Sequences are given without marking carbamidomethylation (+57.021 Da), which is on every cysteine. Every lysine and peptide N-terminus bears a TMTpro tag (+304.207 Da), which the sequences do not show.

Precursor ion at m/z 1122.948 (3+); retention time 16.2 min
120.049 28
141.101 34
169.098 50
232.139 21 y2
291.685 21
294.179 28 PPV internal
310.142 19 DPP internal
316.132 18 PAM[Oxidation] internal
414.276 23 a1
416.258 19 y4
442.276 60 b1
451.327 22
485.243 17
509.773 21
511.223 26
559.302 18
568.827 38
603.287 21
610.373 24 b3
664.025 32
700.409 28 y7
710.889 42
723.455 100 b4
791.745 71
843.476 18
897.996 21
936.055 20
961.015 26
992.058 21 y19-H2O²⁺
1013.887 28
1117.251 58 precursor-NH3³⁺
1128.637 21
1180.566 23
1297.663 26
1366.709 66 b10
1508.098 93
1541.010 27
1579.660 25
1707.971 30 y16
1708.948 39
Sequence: HPALPAM[Oxidation]VNDPPVPALLWAQEVGQVLAGR
Confidence in the match: fairly confident
Other contenders: none in contention
PTMs: oxidation on M7; Theoretical neutral mass: 3365.8243 Da; Bonds covered: 8 of 28; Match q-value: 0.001; Protein's organism: Homo sapiens; Neutral mass: 3365.822 Da

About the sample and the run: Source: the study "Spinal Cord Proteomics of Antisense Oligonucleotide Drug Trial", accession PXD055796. The origin of the sample is Homo sapiens. Digestion enzyme: trypsin. Instrument: Orbitrap Astral, HCD.